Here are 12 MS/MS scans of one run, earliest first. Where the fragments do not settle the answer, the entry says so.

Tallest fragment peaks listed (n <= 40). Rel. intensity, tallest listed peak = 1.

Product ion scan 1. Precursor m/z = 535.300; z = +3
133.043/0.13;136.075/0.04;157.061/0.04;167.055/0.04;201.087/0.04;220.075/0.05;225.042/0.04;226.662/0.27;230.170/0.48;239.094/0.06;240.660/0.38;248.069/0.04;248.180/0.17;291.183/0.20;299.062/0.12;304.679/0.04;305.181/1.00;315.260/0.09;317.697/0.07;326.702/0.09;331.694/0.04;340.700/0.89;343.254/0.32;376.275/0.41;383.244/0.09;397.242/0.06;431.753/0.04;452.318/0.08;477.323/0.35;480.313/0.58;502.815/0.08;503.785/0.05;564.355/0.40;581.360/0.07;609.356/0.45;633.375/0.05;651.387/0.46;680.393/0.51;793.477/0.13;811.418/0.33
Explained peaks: y1 (376.28), y2 (477.32), y3 (564.36), y4 (651.39), y5 (811.42), b1 (343.25), b2 (480.31), b2(2+) (240.66), b3 (609.36), b3(2+) (305.18), b4 (680.39), b4(2+) (340.70), b5 (793.48), b5(2+) (397.24), y4-18 (633.38), b4-18(2+) (331.69), a1 (315.26), a2 (452.32), a3 (581.36), int EA (201.09), int C(cam)S-28 (220.08), int C(cam)S (248.07), Imm-C(cam) (133.04), cleaved tag (230.17)
Hits:
1. (tmt)-LHEAIC(cam)SSTK(tmt) [99%]
Intensity explained: 83%
Bond coverage: 9 of 9
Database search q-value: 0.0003
Protein's organism: Homo sapiens

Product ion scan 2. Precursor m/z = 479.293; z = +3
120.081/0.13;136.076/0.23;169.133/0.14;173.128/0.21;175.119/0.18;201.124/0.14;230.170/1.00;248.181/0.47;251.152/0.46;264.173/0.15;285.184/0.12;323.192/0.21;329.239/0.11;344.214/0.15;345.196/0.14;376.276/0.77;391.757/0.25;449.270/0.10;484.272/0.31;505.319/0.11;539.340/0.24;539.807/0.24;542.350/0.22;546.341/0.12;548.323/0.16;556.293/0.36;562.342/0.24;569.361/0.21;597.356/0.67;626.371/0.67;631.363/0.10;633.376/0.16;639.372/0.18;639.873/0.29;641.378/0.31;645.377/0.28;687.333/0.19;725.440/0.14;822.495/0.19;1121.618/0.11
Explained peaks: y1 (376.28), y2 (539.34), y3 (626.37), y4 (725.44), y5 (822.50), y7(2+) (546.34), b1 (345.20), b2(2+) (251.15), b6(2+) (449.27), b2-17 (484.27), b3-17 (597.36), Imm-Y (136.08), cleaved tag (230.17)
Hits:
1. (tmt)-DRIPVSYK(tmt) [99%]
Intensity explained: 48%
Bond coverage: 7 of 7
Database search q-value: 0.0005
Protein's organism: Homo sapiens

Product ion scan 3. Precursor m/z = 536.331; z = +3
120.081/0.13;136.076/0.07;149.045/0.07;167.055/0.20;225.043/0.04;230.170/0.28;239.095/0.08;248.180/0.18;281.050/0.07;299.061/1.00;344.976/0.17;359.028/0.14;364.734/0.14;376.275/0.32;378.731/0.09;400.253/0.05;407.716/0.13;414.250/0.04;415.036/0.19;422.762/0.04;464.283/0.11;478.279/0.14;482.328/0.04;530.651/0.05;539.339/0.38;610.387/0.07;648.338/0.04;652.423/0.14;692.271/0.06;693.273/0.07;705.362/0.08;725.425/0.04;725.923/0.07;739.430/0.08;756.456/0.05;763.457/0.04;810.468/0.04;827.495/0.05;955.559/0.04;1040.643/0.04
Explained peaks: y1 (376.28), y2 (539.34), y3 (652.42), b4 (756.46), b4(2+) (378.73), b5 (827.50), b5(2+) (414.25), b6 (955.56), b6(2+) (478.28), y4-17 (763.46), b2-17 (482.33), b3-17 (610.39), b4-17 (739.43), b5-17 (810.47), precursor-17(3+) (530.65), Imm-Y (136.08), cleaved tag (230.17)
Hits:
1. (tmt)-RLQEAQLYK(tmt) [90%]
Intensity explained: 38%
Bond coverage: 5 of 8
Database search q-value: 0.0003
Protein's organism: Homo sapiens

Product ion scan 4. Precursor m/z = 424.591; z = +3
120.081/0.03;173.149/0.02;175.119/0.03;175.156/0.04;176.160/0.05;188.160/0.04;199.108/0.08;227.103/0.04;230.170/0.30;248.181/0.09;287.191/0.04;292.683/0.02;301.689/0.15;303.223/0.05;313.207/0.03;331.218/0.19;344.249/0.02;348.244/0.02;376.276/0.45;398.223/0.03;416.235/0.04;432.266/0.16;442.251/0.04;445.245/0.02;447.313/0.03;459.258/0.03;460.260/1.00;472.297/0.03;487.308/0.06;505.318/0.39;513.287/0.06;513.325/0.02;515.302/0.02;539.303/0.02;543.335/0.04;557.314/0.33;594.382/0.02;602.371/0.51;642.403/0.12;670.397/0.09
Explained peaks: y1 (376.28), y2 (505.32), y3 (602.37), y3(2+) (301.69), b1 (331.22), b2 (460.26), b3 (557.31), b4 (670.40), y2-18 (487.31), y3-18(2+) (292.68), b2-18 (442.25), b3-18 (539.30), a1 (303.22), a2 (432.27), a4 (642.40), int EP-28 (199.11), int EP (227.10), cleaved tag (230.17)
Hits:
1. (tmt)-TEPLPEK(tmt) [40%]
2. (tmt)-TELPPEK(tmt) [35%]
3. another sequence or form [25%]
The order of two neighbouring residues is in doubt.

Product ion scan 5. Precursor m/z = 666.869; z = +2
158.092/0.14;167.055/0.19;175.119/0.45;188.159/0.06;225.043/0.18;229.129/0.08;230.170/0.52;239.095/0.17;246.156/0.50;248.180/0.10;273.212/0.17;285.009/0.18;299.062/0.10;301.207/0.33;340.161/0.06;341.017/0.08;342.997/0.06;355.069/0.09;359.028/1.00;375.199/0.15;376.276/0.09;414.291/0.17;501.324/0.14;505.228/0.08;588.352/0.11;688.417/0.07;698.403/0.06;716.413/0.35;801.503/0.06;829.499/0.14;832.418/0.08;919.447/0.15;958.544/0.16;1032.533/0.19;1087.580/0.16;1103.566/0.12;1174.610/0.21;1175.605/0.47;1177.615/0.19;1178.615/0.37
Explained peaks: y1 (175.12), y2 (246.16), y3 (375.20), y7 (832.42), y8 (919.45), y9 (1032.53), b1 (301.21), b2 (414.29), b3 (501.32), b4 (588.35), b5 (716.41), b6 (829.50), b7 (958.54), b8 (1087.58), y1-17 (158.09), y2-17 (229.13), b5-18 (698.40), a1 (273.21), a5 (688.42), a6 (801.50), cleaved tag (230.17)
Hits:
1. (tmt)-ALSSQLEEAR [99%]
Intensity explained: 52%
Bond coverage: 9 of 9
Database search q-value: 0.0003
Protein's organism: Homo sapiens

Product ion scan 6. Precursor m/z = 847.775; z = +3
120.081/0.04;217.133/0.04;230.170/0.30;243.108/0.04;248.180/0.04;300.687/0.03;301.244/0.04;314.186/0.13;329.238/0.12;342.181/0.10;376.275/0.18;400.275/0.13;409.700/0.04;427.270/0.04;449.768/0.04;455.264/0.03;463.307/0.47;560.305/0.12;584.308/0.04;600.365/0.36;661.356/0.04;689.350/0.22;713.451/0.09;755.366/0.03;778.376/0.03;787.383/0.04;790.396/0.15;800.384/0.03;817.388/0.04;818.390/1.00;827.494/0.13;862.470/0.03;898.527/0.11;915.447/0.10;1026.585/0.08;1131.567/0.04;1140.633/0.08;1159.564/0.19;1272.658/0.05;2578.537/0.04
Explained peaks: y1 (376.28), y2 (463.31), y3 (600.37), y3(2+) (300.69), y4 (713.45), y5 (827.49), y6 (898.53), y6(2+) (449.77), y8 (1026.59), y9 (1140.63), y14(2+) (862.47), b1 (329.24), b2 (400.28), b3 (560.31), b4 (689.35), b5 (818.39), b6 (915.45), b8 (1159.56), b9 (1272.66), b5-18 (800.38), a1 (301.24), a4 (661.36), a5 (790.40), a8 (1131.57), int NGA (243.11), int PPF (342.18), int PPFI (455.26), int PPFIE (584.31), Imm-F (120.08), cleaved tag (230.17)
Hits:
1. (tmt)-VAC(cam)EEPPFIENGAANLHSK(tmt) [99%]
Intensity explained: 90%
Bond coverage: 16 of 18
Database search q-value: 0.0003
Protein's organism: Homo sapiens

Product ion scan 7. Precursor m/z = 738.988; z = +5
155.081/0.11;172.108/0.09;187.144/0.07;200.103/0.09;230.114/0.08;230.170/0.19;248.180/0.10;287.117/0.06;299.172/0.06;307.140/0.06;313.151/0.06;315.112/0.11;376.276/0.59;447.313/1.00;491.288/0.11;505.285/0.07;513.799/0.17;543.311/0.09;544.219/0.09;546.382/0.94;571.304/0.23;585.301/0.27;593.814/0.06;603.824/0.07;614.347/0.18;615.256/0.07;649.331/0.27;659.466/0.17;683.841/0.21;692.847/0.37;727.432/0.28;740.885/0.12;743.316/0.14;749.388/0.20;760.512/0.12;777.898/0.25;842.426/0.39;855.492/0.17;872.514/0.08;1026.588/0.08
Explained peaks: y1 (376.28), y2 (447.31), y3 (546.38), y4 (659.47), y5 (760.51), b3 (543.31), b4 (614.35), b5 (727.43), b6 (855.49), int PG (155.08), int QA-28 (172.11), int QA (200.10), int TQ (230.11), int AQV (299.17), int PGC(cam) (315.11), int PGC(cam)TQ (544.22), int PGC(cam)TQA (615.26), cleaved tag (230.17)
Hits:
1. (tmt)-ANQAIQM(ox)AC(cam)QSLGEPGC(cam)TQAQVLSAATIVAK(tmt) [90%]
Intensity explained: 56%
Bond coverage: 9 of 30
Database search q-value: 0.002
Protein's organism: Homo sapiens

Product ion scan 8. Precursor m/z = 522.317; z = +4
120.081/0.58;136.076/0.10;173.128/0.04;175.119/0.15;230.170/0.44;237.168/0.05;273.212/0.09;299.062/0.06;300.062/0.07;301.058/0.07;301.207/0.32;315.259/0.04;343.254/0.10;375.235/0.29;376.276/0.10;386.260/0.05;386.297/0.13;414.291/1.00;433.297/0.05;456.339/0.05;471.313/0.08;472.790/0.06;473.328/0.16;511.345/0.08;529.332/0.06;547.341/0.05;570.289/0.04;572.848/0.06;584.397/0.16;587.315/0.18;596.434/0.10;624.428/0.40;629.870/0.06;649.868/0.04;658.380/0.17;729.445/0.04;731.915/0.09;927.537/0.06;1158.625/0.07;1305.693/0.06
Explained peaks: y1 (175.12), y3 (375.24), y5 (587.32), y6(2+) (472.79), y7(2+) (529.33), y8(2+) (572.85), y9(2+) (629.87), y10(2+) (658.38), y11(2+) (731.92), b1 (301.21), b2 (414.29), b3 (511.35), b4 (624.43), y5-17 (570.29), y10-17(2+) (649.87), a1 (273.21), a2 (386.30), a4 (596.43), Imm-F (120.08), cleaved tag (230.17)
Hits:
1. (tmt)-AIPLFGNSLK(tmt)PDSLR [99%]
Intensity explained: 75%
Bond coverage: 12 of 14
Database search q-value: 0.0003
Protein's organism: Homo sapiens

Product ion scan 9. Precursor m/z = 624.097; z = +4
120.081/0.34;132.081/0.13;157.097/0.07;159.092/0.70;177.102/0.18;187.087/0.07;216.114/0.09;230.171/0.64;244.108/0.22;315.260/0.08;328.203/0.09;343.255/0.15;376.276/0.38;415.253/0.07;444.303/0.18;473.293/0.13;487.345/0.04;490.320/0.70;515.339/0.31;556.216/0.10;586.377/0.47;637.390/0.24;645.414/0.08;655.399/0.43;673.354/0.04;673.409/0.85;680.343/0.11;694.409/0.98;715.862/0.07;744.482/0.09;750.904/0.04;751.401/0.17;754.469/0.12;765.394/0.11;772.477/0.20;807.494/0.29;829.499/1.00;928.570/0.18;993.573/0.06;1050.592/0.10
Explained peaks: y1 (376.28), y2 (490.32), y3 (637.39), y4 (694.41), y5 (807.49), y6 (993.57), y7 (1050.59), b1 (343.26), b2 (444.30), b3 (515.34), b4 (586.38), b5 (673.41), b6 (772.48), b7 (829.50), b8 (928.57), y2-17 (473.29), b5-18 (655.40), b6-18 (754.47), a1 (315.26), a3 (487.35), a5 (645.41), a6 (744.48), int VG (157.10), int GW-28 (216.11), int GW (244.11), Imm-F (120.08), Imm-W (159.09), cleaved tag (230.17)
Hits:
1. (tmt)-LTAASVGVQGSGWGWLGFNK(tmt) [99%]
Intensity explained: 89%
Bond coverage: 15 of 19
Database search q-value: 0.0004
Protein's organism: Homo sapiens

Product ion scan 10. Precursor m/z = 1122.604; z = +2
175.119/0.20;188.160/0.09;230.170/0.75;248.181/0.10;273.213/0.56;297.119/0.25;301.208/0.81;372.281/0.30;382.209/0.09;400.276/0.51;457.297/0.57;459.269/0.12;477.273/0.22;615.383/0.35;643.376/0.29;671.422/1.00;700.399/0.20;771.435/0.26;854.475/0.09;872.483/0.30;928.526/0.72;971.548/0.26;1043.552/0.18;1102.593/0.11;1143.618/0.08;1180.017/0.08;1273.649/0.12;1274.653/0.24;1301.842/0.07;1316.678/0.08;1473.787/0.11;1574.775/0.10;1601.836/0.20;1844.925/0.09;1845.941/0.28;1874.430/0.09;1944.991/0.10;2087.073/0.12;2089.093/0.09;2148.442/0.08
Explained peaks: y1 (175.12), y4 (459.27), y6 (671.42), y9 (928.53), y10 (1043.55), y12 (1273.65), y14 (1473.79), y16 (1601.84), y18 (1844.93), b1 (301.21), b2 (400.28), b3 (457.30), b4 (643.38), b5 (700.40), b6 (771.44), b7 (872.48), b8 (971.55), b9 (1102.59), b11 (1316.68), b7-18 (854.48), a1 (273.21), a2 (372.28), a4 (615.38), cleaved tag (230.17)
Hits:
1. (tmt)-AVGWGATVMVDAADLVVQGR [99%]
Intensity explained: 80%
Bond coverage: 14 of 19
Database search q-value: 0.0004
Protein's organism: Homo sapiens

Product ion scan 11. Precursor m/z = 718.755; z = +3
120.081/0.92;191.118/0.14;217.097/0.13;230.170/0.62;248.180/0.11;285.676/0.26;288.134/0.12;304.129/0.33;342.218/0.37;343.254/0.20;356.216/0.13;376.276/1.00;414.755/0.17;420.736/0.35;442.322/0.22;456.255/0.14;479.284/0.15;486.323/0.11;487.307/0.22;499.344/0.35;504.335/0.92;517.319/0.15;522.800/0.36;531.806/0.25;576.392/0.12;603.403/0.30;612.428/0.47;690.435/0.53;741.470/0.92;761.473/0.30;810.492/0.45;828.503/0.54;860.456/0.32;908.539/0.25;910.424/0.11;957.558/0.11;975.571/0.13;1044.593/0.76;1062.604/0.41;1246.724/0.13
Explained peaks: y1 (376.28), y2 (504.34), y3 (603.40), y4 (690.44), y5 (761.47), y6 (908.54), b1 (343.25), b2 (442.32), b3 (499.34), b4 (612.43), b5 (741.47), b6 (828.50), b7 (975.57), b8 (1062.60), b10 (1246.72), y2-18 (486.32), y2-17 (487.31), b6-18 (810.49), b7-18 (957.56), b8-18 (1044.59), Imm-F (120.08), cleaved tag (230.17)
Hits:
1. (tmt)-LVGLESFSLAFASVQK(tmt) [99%]
Intensity explained: 73%
Bond coverage: 14 of 15
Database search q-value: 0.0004
Protein's organism: Homo sapiens

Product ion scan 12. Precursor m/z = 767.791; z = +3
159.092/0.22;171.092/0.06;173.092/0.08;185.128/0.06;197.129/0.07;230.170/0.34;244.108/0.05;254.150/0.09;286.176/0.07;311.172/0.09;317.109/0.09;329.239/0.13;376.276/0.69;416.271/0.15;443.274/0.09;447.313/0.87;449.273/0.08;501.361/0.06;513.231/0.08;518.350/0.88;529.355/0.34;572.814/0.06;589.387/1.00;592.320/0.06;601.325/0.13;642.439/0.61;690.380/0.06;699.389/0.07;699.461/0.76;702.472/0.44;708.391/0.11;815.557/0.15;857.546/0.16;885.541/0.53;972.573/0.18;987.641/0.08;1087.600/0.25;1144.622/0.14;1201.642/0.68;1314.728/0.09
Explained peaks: y1 (376.28), y2 (447.31), y3 (518.35), y4 (589.39), y5 (702.47), y6 (815.56), y8 (987.64), b1 (329.24), b2 (416.27), b3 (529.36), b4 (642.44), b5 (699.46), b6 (885.54), b7 (972.57), b8 (1087.60), b9 (1144.62), b10 (1201.64), b11 (1314.73), a3 (501.36), a6 (857.55), int TA (173.09), int AL (185.13), int GW (244.11), int ITA (286.18), int SDGG (317.11), Imm-W (159.09), cleaved tag (230.17)
Hits:
1. (tmt)-VSLLGWSDGGITALIAAAK(tmt) [99%]
Intensity explained: 90%
Bond coverage: 17 of 18
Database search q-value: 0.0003
Protein's organism: Homo sapiens

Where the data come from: The analysed material came from Homo sapiens. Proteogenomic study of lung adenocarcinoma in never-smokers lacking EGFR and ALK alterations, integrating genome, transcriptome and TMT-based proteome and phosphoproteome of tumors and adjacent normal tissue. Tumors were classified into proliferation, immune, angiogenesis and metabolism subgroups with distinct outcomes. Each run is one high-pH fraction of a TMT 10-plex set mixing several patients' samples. The sample: material: lung tissue; clinical group: never-smoker lung adenocarcinoma without EGFR or ALK alteration; extract: tryptic peptides, high-pH reversed-phase fraction, global proteome; fraction: 6. The protein sample was treated with trypsin for digestion. Acquisition: HCD on Q Exactive.